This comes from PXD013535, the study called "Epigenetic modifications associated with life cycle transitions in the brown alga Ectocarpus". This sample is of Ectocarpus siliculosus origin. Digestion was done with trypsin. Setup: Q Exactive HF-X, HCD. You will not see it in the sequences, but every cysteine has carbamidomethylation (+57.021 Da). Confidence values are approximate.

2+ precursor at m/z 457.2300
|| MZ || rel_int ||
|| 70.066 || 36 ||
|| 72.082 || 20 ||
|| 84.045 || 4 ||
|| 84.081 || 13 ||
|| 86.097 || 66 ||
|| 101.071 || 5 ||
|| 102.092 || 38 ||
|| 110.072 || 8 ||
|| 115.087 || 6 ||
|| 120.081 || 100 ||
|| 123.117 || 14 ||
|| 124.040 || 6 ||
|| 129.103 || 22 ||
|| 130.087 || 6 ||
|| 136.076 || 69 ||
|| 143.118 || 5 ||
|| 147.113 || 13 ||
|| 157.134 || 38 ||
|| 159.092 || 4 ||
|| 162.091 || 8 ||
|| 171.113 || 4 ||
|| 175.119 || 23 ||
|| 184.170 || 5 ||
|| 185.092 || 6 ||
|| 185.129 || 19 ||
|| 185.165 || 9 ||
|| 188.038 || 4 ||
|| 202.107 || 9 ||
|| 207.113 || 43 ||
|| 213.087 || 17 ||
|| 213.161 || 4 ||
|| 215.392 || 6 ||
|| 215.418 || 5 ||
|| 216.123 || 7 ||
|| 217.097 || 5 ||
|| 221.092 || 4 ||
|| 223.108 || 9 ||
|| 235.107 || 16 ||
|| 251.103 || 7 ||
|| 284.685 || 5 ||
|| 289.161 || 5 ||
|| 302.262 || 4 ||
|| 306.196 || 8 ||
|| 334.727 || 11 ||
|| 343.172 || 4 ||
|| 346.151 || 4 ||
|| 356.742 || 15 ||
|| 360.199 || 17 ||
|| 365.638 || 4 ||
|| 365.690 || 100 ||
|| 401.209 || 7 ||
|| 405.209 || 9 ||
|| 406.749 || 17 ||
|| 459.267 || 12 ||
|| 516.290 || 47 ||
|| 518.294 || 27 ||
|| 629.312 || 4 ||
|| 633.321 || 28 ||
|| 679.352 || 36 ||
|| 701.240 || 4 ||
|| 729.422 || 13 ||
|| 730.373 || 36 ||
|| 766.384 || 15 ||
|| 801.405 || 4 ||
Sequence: FSYGVANR - 0.99
Chemical formula: C41H60N12O12
Monoisotopic mass: 912.4454 Da
Mass error: +0.1 ppm
Share of listed intensity explained: 37%
Bonds covered: 7 of 7
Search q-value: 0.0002
Stretches of unproven order: none
Fragment matches:
72.082 immonium V
120.081 immonium F
136.076 immonium Y
175.119 y1
207.113 a2
217.097 b2-H2O
235.107 b2
289.161 y2
343.172 y3-NH3
360.199 y3
459.267 y4
516.290 y5
679.352 y6
766.384 y7
Probably mixed in: IAPDLTER (2+), giving b2 185.129, y3 405.209, y4 518.294, y5 633.321, y6 730.373, y7 801.405